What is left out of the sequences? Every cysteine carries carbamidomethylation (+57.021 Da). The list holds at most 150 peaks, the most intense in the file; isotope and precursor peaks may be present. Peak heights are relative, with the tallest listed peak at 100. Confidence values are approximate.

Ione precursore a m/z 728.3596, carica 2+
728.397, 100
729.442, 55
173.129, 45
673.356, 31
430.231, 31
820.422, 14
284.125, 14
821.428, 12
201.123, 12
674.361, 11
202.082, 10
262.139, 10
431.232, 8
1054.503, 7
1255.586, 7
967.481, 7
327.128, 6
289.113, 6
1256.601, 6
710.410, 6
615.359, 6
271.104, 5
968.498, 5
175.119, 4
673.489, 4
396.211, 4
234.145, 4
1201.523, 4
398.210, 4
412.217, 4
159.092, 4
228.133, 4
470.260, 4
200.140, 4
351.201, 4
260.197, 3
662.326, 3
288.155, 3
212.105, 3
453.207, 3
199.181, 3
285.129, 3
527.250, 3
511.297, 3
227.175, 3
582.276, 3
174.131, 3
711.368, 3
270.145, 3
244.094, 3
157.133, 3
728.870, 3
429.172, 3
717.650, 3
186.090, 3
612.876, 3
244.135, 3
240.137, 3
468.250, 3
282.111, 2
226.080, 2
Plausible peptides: {"SISNSFFPNDLSK": "confident"}
PTMs: none | Molecular formula: C65H98N16O22 | Theoretical neutral mass: 1454.7042 Da | Intensity explained: 33% | Cleavages seen: 7 of 12 | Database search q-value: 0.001 | Neutral mass: 1454.705 Da | Residues whose order the peaks leave open: S1-I2, P8-L11, S12-K13
Ion assignments: y(2) +SK 234.145; y(6) 673.356; y(7) +F 820.422; y(8) +F 967.481; y(9) +S 1054.503; y(11) +SN 1255.586; b(2) +SI 201.123; b(3) +S 288.155; b(3)-H2O 270.145; a(2) 173.129; internal SNS-H2O 271.104; internal SNS 289.113; internal PND 327.128; a(2) M+1 174.131; y(6) M+1 674.361; y(7) M+1 821.428

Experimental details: Sample details: organism: Plasmodium falciparum; strain: NF54; extract: streptavidin pull-down of biotinylated proteins; method: nanoLC-MS/MS Orbitrap Exploris 480 DDA positive mode. The proteins were cleaved with trypsin. Peptide fragmentation: HCD.